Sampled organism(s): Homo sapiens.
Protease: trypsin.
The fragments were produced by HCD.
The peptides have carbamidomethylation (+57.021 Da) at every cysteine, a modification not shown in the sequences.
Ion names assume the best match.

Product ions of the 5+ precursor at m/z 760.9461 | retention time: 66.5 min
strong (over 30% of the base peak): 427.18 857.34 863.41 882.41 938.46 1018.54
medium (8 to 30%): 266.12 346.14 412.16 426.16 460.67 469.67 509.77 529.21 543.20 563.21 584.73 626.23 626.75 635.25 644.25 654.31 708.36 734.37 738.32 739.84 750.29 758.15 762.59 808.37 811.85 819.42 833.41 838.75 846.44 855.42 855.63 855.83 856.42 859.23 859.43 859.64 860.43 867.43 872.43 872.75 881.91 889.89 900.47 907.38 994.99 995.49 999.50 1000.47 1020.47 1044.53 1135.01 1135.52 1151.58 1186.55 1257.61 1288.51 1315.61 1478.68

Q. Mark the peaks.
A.
| m/z | ion |
|---|---|
| 266.12 | b2 |
| 346.14 | b5 2+ |
| 426.16 | b3 |
| 427.18 | int PDVD |
| 460.67 | b7-H2O 2+ |
| 469.67 | b7 2+ |
| 543.20 | b8 2+ |
| 563.21 | b4 |
| 584.73 | b9-H2O 2+ |
| 635.25 | b10-H2O 2+ |
| 644.25 | b10 2+ |
| 734.37 | y7 |
| 739.84 | y13 2+ |
| 750.29 | b12 2+ |
| 808.37 | y14 2+ |
| 838.75 | y22 3+ |
| 857.34 | b14 2+ |
| 863.41 | y8 |
| 872.43 | y23 3+ |
| 881.91 | y15 2+ |
| 882.41 | y15 2+ isotope |
| 938.46 | y16 2+ |
| 994.99 | y17 2+ |
| 995.49 | y17 2+ isotope |
| 1000.47 | y9 |
| 1044.53 | y18 2+ |
| 1151.58 | y20 2+ |
| 1186.55 | y11 |
| 1257.61 | y22 2+ |
| 1315.61 | y12 |
| 1478.68 | y13 |

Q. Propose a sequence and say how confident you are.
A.
1. HQCHQCSFTTPDVDVLLFHYESVHESQASDVK (99%)

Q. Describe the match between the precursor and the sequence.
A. Calculated m/z 760.9472 implies an error of -1.4 ppm.

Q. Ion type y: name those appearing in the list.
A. y7, y8, y9, y11, y12, y13, y14, y15, y16, y17, y18, y20, y22 and y23.

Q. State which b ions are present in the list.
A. b2, b3, b4, b5, b7, b8, b10, b12 and b14.